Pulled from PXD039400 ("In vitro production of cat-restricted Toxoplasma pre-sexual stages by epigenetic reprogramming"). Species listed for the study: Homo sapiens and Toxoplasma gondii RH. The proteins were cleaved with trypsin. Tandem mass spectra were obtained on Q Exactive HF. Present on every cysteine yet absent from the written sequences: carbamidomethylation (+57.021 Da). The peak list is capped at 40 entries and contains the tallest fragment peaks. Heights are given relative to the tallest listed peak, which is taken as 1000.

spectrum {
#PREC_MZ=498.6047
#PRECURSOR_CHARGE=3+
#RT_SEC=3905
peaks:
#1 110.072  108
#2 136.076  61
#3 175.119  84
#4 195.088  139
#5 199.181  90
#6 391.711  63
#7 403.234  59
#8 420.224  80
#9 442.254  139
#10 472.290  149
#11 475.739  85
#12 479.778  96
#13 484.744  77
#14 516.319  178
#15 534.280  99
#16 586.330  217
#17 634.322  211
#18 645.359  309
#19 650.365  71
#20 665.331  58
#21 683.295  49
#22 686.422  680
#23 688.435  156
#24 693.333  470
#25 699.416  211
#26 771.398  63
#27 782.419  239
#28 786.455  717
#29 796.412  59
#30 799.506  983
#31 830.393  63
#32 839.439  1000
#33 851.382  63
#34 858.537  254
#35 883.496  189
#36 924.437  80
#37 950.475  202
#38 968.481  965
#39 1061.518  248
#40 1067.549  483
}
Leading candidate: ILAEVEGHEIVER - 0.99
Modifications: none; Chemical formula: C65H108N18O22; Precursor mass error: +2.5 ppm; Explained intensity: 47%; Protein: RuvB-like helicase (BN1205_070360, B6KS88); Observed mass: 1492.792 Da
Peak annotations: 839.44 -> y7 | 968.48 -> y8 | 1067.55 -> y9 | 645.36 -> y5 | 782.42 -> y6 | 634.32 -> y11 2+ | 950.48 -> y8-H2O | 516.32 -> y4 | 195.09 -> internal GH | 110.07 -> Imm-H | 534.28 -> y9 2+ | 199.18 -> a2 | 475.74 -> y8-H2O 2+ | 175.12 -> y1 | 420.22 -> y7 2+ | 484.74 -> y8 2+ | 391.71 -> y6 2+ | 403.23 -> y3
Another precursor seems to contribute: LPSINPVTR (2+), giving 472.29 -> y4 | 586.33 -> y5 | 699.42 -> y6 | 883.50 -> y8